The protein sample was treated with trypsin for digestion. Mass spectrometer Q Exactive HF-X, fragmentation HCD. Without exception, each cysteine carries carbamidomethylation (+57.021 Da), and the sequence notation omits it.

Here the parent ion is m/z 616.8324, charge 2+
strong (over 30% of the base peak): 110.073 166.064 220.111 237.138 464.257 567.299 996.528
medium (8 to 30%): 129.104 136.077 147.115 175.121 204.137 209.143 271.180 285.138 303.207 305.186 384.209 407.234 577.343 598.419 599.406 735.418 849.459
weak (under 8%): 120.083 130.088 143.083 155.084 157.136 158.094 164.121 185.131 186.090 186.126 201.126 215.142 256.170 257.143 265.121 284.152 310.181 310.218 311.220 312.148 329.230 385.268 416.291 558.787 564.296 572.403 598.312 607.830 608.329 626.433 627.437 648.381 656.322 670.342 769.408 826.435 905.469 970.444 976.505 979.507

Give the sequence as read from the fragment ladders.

At charge 2+, a precursor m/z of 616.8324 gives a neutral mass of 1231.650 Da.

Reading from the C-terminal end, the y series starts at water plus a proton (19.018):
y1 147.115: +128.097 = K
y2 310.181: +163.066 = Y
y3 407.234: +97.053 = P
y4 464.257: +57.023 = G
y5 577.343: +113.086 = L/I
y6 648.381: +71.038 = A
y7 735.418: +87.037 = S
y8 849.459: +114.041 = N
y9 996.528: +147.069 = F
Intact peptide (MH+) less the final y ion: 236.13 = a gap consistent with H + V

Here is the b series, read from the N-terminus and starting from a proton (1.007):
b2 237.138: +236.131 = a gap consistent with H + V
b3 384.209: +147.071 = F
b? 656.322: +272.113 = residues left unassigned
b? 769.408: +113.086 = L/I
b? 826.435: +57.027 = G
Last b ion to whole peptide (MH+, less water): 388.21 = residues left unassigned

Sequence with mass gaps: <236.131>FNSALGPYK. Mass does not tell L from I, so L stands for either.

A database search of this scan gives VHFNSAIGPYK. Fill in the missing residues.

VH weighs 236.127, for the gap of 236.131.
Calculated mass 1231.635 Da; observed 1231.650 Da.

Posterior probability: 99%
Peak labels: 237.14: b2, 996.53: y9, 567.30: y10++, 464.26: y4, 110.07: imm(H), 849.46: y8, 209.14: a2, 147.12: y1, 384.21: b3, 129.10: y1-H2O, 136.08: imm(Y), 407.23: y3, 577.34: y5, 735.42: y7, 285.14: HF internal, 120.08: imm(F), 130.09: y1-NH3, 157.14: AI-CO internal, 826.44: b8, 608.33: precursor-H2O++ iso1, 648.38: y6, 769.41: b7, 979.51: y9-NH3, 607.83: precursor-H2O++, 905.47: b9-H2O, 155.08: GP internal, 257.14: HF-CO internal, 656.32: b6, 185.13: AI internal, 310.18: y2, 558.79: y10-NH3++